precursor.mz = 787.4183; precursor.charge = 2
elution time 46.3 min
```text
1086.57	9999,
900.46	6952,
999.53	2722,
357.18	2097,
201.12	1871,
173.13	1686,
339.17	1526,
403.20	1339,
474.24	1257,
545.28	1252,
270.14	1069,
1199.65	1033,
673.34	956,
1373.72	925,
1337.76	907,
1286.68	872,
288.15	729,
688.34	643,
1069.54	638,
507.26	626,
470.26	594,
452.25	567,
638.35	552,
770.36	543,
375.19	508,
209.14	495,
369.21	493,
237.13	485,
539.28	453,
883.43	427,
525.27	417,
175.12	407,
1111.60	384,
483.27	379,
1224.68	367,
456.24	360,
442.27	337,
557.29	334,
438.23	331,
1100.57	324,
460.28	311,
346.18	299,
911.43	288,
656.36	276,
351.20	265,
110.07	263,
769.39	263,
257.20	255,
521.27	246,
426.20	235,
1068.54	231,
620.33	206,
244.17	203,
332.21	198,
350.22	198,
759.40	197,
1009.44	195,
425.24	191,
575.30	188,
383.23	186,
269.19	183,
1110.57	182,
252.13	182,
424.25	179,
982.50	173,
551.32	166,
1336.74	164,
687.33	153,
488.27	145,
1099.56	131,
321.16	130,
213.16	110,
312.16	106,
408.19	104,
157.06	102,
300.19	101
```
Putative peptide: SLSSISVINQAAGGNR
Confidence: 99%
Precursor error: +0.0 ppm
Bonds covered: 12 of 15
Protein match: SGNH hydrolase-type esterase domain-containing protein (SMACR_04599, A0A8S9A4D2)
Position in protein: 256-271
Measured neutral mass: 1572.822 Da
What each peak is: 173.13 [a2], 175.12 [y1], 201.12 [b2], 213.16 [int VI], 270.14 [b3-H2O], 288.15 [b3], 300.19 [int ISV], 346.18 [y3], 357.18 [b4-H2O], 375.19 [b4], 403.20 [y4], 460.28 [a5], 470.26 [b5-H2O], 474.24 [y5], 488.27 [b5], 545.28 [y6], 557.29 [b6-H2O], 575.30 [b6], 656.36 [b7-H2O], 673.34 [y7], 770.36 [y8-NH3], 883.43 [y9-NH3], 900.46 [y9], 982.50 [y10-NH3], 999.53 [y10], 1069.54 [y11-NH3], 1086.57 [y11], 1199.65 [y12], 1286.68 [y13], 1373.72 [y14]

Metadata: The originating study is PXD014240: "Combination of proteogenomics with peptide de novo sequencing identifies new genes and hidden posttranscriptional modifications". The sample derives from Sordaria macrospora. Sample conditions: strain: R19027 (wild type); genotype: wild type; genome: PRJNA391581; material: mycelium; time: 7 days; medium: BMM liquid medium; method: trypsin digestion, pH 8. The digestion used trypsin.